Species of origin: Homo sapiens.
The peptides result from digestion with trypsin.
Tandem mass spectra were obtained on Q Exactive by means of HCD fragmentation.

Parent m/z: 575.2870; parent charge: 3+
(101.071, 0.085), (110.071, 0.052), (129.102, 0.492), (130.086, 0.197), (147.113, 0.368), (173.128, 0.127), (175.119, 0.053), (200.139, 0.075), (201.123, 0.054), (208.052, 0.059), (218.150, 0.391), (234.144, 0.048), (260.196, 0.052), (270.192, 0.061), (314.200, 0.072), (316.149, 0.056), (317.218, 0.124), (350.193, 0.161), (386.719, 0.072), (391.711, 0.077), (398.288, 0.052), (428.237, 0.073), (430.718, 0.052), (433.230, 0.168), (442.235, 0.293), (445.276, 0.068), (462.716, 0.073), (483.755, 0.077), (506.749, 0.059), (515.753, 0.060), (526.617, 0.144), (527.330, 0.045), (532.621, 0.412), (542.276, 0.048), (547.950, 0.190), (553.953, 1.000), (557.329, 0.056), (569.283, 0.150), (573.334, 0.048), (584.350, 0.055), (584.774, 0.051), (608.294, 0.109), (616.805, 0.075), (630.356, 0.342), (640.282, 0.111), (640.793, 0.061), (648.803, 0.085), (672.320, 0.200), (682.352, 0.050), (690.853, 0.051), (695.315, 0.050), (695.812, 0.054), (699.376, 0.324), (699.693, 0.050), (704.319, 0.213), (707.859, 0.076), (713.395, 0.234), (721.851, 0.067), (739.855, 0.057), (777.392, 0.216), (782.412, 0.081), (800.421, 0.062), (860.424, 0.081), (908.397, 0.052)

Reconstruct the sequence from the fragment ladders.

A neutral mass of 1722.839 Da follows from the precursor at m/z 575.2870 with charge 3+.

Series: y; read from: C-terminus; start: water plus a proton (19.018):
y1 147.113: +128.095 = K
y2 218.150: +71.037 = A
y3 317.218: +99.068 = V
y4 445.276: +128.058 = Q
y5 573.334: +128.058 = Q
y6 630.356: +57.022 = G
y7 777.392: +147.036 = M(+15.99)
From the final y ion to the whole peptide (MH+): 946.45 = an open gap

Reading from the N-terminal end, the b series starts at a proton (1.007):
b2 270.192: +269.185 = possibly L/I + R (order not shown)
b3 398.288: +128.096 = K
b4 527.330: +129.042 = E
b5 584.350: +57.020 = G
b6 699.376: +115.026 = D
b7 800.421: +101.045 = T

From b 800.421, y 777.392 and the neutral mass: 147.04 = M(+15.99)

That gives <269.185>KEGDTM[+15.9949]M[+15.9949]GQQVAK; these steps do not settle the rest.

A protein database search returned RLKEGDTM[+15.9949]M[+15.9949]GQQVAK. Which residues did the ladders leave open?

RL accounts for the 269.185 gap (calc. 269.185).
Peptide mass: 1722.839 Da (calculated).

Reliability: near certain, 99%
Annotation:
imm Q 101.071
y1-H2O 129.102
y1-NH3 130.086
y1 147.113
y2-H2O 200.139
y2-NH3 201.123
y2 218.150
b2 270.192
y3 317.218
b6 2+ 350.193
b7-H2O 2+ 391.711
b3 398.288
y8-CH4SO 2+ 430.718
y4 445.276
y8 2+ 462.716
b4 527.330
precursor-CH4SO 3+ 553.953
precursor-H2O 3+ 569.283
y5 573.334
b5 584.350
y6 630.356
b6-NH3 682.352
b12-H2O 2+ 695.315
b12-NH3 2+ 695.812
b6 699.376
b12 2+ 704.319
y7-CH4SO 713.395
y7 777.392
b7-H2O 782.412
b7 800.421
y8-CH4SO 860.424